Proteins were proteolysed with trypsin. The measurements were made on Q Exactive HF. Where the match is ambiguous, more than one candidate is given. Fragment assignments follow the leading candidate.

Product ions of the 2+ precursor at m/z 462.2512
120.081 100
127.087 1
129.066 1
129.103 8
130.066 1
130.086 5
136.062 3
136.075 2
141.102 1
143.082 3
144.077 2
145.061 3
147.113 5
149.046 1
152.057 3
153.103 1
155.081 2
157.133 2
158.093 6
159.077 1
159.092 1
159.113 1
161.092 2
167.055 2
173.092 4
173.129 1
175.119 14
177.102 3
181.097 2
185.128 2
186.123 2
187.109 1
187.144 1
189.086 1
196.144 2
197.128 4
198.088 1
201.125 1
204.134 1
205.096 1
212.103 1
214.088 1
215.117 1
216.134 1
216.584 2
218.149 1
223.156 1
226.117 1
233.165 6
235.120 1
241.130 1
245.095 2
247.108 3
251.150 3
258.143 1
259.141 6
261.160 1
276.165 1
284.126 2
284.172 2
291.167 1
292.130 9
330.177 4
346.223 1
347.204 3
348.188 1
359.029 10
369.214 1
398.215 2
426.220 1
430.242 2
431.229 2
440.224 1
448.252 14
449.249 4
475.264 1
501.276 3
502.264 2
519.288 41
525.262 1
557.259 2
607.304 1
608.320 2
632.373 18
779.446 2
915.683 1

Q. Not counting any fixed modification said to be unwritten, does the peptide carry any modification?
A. No, there is none to report.

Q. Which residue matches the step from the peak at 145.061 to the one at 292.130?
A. The distance between the peaks is 147.069, which fits the residue mass of phenylalanine (F), 147.068.

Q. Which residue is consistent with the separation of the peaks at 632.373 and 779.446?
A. The gap amounts to 147.073; the matching residue is phenylalanine (F) at residue mass 147.068.

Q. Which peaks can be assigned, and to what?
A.
ion	m/z
y(1) +R	175.12
y(2) +T	276.17
y(3) +A	347.20
y(4) +T	448.25
y(5) +A	519.29
y(6) +I	632.37
y(7) +F	779.45
b(2) +SG	145.06
b(3) +F	292.13
y(1)-NH3	158.09
y(2)-NH3	259.14
y(3)-NH3	330.18
y(4)-H2O	430.24
y(4)-NH3	431.23
y(5)-H2O	501.28
y(5)-NH3	502.26
int. AT-H2O	155.08
int. IA-CO	157.13
int. AT	173.09
int. GF-CO	177.10
int. IA	185.13
int. GF	205.10
int. FI-CO	233.17
int. FI	261.16
imm F	120.08

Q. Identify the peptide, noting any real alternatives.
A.
1. SGFIATATR (99%)